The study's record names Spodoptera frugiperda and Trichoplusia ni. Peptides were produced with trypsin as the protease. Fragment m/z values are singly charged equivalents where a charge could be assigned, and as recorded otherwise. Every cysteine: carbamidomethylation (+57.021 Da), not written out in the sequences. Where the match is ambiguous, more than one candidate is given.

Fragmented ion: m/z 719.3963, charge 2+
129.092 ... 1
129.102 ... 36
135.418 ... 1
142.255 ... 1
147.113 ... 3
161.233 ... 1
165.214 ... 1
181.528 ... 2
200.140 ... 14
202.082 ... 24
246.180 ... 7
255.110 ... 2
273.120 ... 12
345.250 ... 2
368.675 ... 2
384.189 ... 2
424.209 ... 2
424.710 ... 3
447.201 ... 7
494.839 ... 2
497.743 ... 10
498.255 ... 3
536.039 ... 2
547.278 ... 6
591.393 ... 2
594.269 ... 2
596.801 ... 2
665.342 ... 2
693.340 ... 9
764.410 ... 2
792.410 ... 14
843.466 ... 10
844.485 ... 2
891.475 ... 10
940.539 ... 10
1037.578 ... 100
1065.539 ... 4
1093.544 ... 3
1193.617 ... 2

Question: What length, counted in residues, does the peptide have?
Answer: The peptide has 13 residues.

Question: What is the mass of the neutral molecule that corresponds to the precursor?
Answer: Result 1436.778 Da; calc: (m/z − 1.00728) × 2.

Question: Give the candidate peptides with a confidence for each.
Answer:
1. SNAKPPHDFVVVK (confidence 99%)

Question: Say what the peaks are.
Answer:
y_1-H2O+ 129.10
y_1+ 147.11
internal AK 200.14
b_2+ 202.08
y_2+ 246.18
b_3-H2O+ 255.11
b_3+ 273.12
y_3+ 345.25
b_4-NH3+ 384.19
b_8++ 424.21
internal PPHD 447.20
b_9++ 497.74
b_10++ 547.28
y_5+ 591.39
internal PPHDF 594.27
b_11++ 596.80
internal PPHDFV 693.34
y_7+ 843.47
y_8+ 940.54
y_9+ 1037.58
b_10+ 1093.54

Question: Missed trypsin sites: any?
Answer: No missed sites.

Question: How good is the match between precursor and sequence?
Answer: Theory gives m/z 719.3961; the error is then +0.3 ppm.

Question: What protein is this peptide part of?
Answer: E3 ubiquitin-protein ligase (LOC113494342, A0A7E5VJS4, Trichoplusia ni), residues 40 to 52.

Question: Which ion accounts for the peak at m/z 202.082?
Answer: m/z 202.082 is identified as b_2+, representing the first 2 residues (SN), charge 1+.